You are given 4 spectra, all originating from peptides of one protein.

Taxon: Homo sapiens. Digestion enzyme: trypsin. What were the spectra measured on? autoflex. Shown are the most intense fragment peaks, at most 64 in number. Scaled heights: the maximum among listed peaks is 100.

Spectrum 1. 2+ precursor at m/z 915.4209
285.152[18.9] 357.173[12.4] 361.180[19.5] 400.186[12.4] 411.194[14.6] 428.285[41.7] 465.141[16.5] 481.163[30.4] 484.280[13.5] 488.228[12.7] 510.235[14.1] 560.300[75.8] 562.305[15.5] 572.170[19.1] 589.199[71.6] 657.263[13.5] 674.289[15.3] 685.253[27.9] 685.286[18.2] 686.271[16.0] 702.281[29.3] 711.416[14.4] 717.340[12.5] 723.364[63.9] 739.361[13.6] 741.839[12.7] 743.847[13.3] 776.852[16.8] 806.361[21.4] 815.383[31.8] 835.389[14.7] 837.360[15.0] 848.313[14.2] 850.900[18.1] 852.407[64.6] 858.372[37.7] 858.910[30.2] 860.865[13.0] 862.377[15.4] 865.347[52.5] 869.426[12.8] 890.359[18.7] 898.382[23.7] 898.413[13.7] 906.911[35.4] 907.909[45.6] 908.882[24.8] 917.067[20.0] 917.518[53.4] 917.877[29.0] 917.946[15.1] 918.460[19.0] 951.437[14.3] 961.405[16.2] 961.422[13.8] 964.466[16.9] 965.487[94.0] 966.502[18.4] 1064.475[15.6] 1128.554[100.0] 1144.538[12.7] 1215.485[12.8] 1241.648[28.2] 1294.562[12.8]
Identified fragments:
mz,ion
285.152,internal GIN
357.173,internal INE
560.300,y5+
572.170,b5-NH3+
589.199,b5+
674.289,a6+
685.253,b6-NH3+
702.281,b6+
723.364,y6+
815.383,y13++
835.389,y7-NH3+
848.313,b7-NH3+
852.407,y7+
865.347,b7+
906.911,p-NH3++
961.405,b8-NH3+
965.487,y8+
1128.554,y9+
1241.648,y10+
Best candidate: AENNC(cam)LYIEYGINEK, secure, 99%

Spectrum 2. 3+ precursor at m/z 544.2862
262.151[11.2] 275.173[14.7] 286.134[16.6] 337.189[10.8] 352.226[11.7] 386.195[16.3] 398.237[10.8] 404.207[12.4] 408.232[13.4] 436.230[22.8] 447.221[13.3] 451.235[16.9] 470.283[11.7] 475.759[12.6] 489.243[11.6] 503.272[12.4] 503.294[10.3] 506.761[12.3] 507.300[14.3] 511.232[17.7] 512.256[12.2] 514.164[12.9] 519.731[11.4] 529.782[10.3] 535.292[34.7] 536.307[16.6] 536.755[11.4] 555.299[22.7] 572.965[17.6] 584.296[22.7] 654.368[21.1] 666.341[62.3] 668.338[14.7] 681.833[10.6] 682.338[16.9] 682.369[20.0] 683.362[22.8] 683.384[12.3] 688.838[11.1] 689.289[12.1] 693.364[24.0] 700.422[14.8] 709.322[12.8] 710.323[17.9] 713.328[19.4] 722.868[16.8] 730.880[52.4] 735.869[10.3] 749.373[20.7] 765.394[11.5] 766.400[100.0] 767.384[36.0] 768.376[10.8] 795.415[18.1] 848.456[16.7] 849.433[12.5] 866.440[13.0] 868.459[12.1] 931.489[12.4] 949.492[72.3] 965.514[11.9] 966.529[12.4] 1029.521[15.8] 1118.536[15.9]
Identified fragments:
mz,ion
275.173,y2+
386.195,y3-H2O+
398.237,b4+
404.207,y3+
436.230,internal ANLH
447.221,internal PSVY
503.272,y4+
507.300,a5+
512.256,internal NLHF
535.292,b5+
654.368,a6+
666.341,y5+
682.369,b6+
730.880,y12++
765.394,y6+
766.400,y13++
848.456,b8-H2O+
849.433,b8-NH3+
866.440,b8+
931.489,y8-H2O+
949.492,y8+
965.514,b9+
Best candidate: VANLHFPSVYVEQK, secure, 99%

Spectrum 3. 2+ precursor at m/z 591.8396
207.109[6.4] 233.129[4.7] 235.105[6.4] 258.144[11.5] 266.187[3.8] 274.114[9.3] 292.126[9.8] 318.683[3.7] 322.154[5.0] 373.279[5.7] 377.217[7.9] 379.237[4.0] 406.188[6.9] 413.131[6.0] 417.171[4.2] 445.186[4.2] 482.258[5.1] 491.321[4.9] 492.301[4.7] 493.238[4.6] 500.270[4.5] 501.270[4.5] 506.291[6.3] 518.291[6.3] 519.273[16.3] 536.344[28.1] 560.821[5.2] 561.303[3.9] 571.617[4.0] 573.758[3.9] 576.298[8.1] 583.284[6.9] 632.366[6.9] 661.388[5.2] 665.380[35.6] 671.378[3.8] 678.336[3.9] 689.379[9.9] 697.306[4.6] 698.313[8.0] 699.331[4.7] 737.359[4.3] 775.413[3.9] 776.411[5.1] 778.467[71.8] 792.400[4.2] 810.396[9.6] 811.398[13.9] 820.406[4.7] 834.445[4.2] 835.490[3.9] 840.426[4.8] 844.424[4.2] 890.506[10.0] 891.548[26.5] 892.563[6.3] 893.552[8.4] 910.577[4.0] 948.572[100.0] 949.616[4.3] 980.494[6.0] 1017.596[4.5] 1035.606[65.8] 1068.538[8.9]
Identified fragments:
mz,ion
207.109,a2+
235.105,b2+
258.144,internal SGL
274.114,b3-H2O+
292.126,b3+
373.279,y3+
518.291,b5+
519.273,internal LLEY
536.344,y4+
665.380,y5+
778.467,y6+
792.400,b7-H2O+
810.396,b7+
891.548,y7+
948.572,y8+
1017.596,y9-H2O+
1035.606,y9+
Best candidate: FSGLLEYLIK, secure, 99%

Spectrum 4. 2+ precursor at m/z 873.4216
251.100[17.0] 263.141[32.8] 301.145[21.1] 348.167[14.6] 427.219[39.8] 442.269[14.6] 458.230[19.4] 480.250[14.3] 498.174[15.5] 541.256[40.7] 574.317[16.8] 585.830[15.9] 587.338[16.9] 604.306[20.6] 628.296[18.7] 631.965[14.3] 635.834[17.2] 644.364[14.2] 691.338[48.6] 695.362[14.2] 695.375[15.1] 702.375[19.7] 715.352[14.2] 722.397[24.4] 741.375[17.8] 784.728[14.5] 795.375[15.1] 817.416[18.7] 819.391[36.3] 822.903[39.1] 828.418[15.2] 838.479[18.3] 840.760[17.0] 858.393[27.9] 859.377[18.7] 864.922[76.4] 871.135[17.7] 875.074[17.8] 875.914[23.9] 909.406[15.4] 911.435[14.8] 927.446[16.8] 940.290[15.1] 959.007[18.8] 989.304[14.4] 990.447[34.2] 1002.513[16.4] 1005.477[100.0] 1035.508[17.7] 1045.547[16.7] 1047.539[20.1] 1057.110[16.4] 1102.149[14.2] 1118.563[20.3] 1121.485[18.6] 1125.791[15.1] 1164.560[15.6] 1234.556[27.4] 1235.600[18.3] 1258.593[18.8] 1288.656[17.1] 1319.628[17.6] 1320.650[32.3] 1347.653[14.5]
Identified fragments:
mz,ion
427.219,b4+
541.256,b5+
604.306,y5+
628.296,b6+
691.338,y6+
741.375,b7+
819.391,y7+
822.903,y14++
864.922,p-NH3++
927.446,b8+
1005.477,y8+
1118.563,y9+
1319.628,y11+
Best candidate: TPDINSLWQSGDVWK, secure, 99%

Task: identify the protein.
Sterile alpha motif domain-containing protein 9 (SAMD9, Q5K651).